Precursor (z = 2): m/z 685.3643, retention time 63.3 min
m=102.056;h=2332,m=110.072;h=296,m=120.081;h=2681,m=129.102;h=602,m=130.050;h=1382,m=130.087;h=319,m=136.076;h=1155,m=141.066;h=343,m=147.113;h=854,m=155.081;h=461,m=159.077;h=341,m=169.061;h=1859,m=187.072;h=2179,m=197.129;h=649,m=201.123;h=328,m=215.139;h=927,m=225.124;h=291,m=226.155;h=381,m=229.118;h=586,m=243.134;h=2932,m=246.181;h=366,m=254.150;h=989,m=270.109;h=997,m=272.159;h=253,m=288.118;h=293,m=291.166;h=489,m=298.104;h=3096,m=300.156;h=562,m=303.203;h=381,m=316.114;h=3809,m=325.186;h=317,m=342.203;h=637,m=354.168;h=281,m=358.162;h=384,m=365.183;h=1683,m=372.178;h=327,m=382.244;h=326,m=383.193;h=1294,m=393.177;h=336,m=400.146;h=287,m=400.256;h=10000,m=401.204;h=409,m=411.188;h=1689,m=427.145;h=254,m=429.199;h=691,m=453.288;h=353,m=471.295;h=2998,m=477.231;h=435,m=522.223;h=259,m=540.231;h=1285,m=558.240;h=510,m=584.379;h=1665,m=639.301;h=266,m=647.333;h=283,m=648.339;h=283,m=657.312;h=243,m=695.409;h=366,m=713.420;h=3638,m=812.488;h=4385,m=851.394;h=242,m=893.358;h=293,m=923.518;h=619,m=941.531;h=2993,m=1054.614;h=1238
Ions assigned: 147.113 y1, 246.181 y2, 303.203 y3, 400.256 y4, 471.295 y5, 584.379 y6, 713.420 y7, 812.488 y8, 941.531 y9, 1054.614 y10, 187.072 b2, 316.114 b3, 429.199 b4, 558.240 b5, 657.312 b6, 129.102 y1-H2O, 130.087 y1-NH3, 382.244 y4-H2O, 695.409 y7-H2O, 923.518 y9-H2O, 169.061 b2-H2O, 298.104 b3-H2O, 411.188 b4-H2O, 540.231 b5-H2O, 639.301 b6-H2O, 102.056 a1, 159.077 a2, 288.118 a3, 401.204 a4, 155.081 int(PG), 201.123 int(EV-CO), 215.139 int(EL-CO), 225.124 int(EL-H2O), 229.118 int(EV), 243.134 int(EL), 254.150 int(PGV), 300.156 int(GEL), 325.186 int(APGV), 342.203 int(LEV), 354.168 int(ELE-H2O), 358.162 int(EVE), 372.178 int(ELE)
Match: EGELEVEIAPGVK
ID confidence: high, 99%
Modifications: none
Chemical formula: C60H100N14O22
Mass error: +0.3 ppm
Share of listed intensity explained: 80%
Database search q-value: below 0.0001
Organism: Paracoccus denitrificans
Precursor neutral mass: 1368.714 Da
Residues the ladder does not order: E1-G2

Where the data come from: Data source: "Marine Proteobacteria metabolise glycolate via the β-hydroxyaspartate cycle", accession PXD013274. Sample origin: Paracoccus denitrificans PD1222. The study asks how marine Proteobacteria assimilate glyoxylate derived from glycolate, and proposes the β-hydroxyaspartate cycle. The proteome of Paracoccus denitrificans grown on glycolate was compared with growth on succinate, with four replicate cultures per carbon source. Recorded for this sample: strain: PD1222; material: cells; time: mid-exponential phase; extract: SDS lysate, tryptic peptides (SP3). Proteins were cut into peptides with trypsin. Acquisition instrument: Q Exactive.